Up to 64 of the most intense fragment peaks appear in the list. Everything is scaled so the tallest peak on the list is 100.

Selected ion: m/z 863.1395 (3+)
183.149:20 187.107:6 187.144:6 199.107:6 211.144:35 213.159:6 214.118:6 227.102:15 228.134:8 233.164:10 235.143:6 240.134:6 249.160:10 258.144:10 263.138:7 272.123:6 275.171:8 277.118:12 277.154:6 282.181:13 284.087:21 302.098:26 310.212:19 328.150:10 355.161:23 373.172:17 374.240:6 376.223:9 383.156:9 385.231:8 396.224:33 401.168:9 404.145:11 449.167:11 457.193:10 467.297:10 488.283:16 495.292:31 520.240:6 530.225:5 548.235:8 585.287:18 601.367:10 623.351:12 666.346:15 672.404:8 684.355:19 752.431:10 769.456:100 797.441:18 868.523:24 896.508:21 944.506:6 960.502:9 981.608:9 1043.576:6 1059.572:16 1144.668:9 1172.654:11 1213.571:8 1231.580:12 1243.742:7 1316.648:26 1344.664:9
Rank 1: EGDVFPETEKVIVYLVPAINVQK
Estimated probability: 99%
Modified residues: none | Mass error: +0.8 ppm | Share of listed intensity explained: 61% | Bond coverage: 14 of 22 | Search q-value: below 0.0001 | Protein: ABC transporter, periplasmic substrate-binding protein (CT0670, Q8KEL8) | Organism: Chlorobaculum tepidum
Assigned peaks: [(258.144, "y2-NH3"), (272.123, "int. GDV"), (275.171, "y2"), (282.181, "int. PAI"), (284.087, "b3-H2O"), (302.098, "b3"), (310.212, "int. LVP"), (328.150, "int. PET"), (373.172, "a4"), (374.240, "y3"), (376.223, "int. IVY"), (383.156, "b4-H2O"), (385.231, "y7++"), (396.224, "int. PAIN"), (401.168, "b4"), (457.193, "int. PETE"), (488.283, "y4"), (495.292, "int. PAINV"), (520.240, "a5"), (530.225, "b5-H2O"), (548.235, "b5"), (585.287, "int. PETEK"), (601.367, "y5"), (623.351, "int. PAINVQ"), (672.404, "y6"), (684.355, "int. PETEKV"), (752.431, "y7-NH3"), (769.456, "y7"), (868.523, "y8"), (981.608, "y9"), (1144.668, "y10"), (1213.571, "b11-H2O"), (1231.580, "b11"), (1243.742, "y11"), (1344.664, "b12")]

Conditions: Biological source: Chlorobaculum tepidum TLS. The sample: material: whole cell lysate; time: 40 hours post incubation. Digestion protease: trypsin. The data were collected using HCD fragmentation.